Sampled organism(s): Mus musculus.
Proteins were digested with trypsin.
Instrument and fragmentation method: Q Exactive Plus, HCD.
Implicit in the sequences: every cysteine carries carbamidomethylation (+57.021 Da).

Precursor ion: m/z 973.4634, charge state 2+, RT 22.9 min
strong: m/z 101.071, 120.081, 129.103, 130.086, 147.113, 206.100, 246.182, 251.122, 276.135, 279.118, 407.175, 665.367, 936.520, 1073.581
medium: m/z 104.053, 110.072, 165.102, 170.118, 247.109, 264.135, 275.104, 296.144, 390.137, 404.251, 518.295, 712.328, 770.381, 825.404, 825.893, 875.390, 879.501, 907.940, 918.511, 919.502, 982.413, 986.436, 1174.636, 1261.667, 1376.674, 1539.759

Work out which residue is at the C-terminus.
Lysine, symbol K.

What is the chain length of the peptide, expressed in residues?
16 amino acid residues.

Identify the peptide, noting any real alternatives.
MFQYDSTHGK(hib)FNGTVK
Confidence: 90%

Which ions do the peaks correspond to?
| m/z | ion |
|---|---|
| 251.122 | a2 |
| 936.520 | y8 |
| 101.071 | imm Q |
| 407.175 | b3 |
| 147.113 | y1 |
| 276.135 | FQ internal |
| 120.081 | imm F |
| 1073.581 | y9 |
| 279.118 | b2 |
| 129.103 | y1-H2O |
| 246.182 | y2 |
| 665.367 | y6 |
| 130.086 | y1-NH3 |
| 1261.667 | y11 |
| 1376.674 | y12 |
| 404.251 | y4 |
| 104.053 | imm M |
| 110.072 | imm H |
| 518.295 | y5 |
| 825.893 | y14-NH3(2+) |
| 1174.636 | y10 |
| 1539.759 | y13 |
| 879.501 | y7 |
| 919.502 | y8-NH3 |
| 918.511 | y8-H2O |
| 825.404 | y14-H2O(2+) |
| 770.381 | y13(2+) |
| 907.940 | y15(2+) |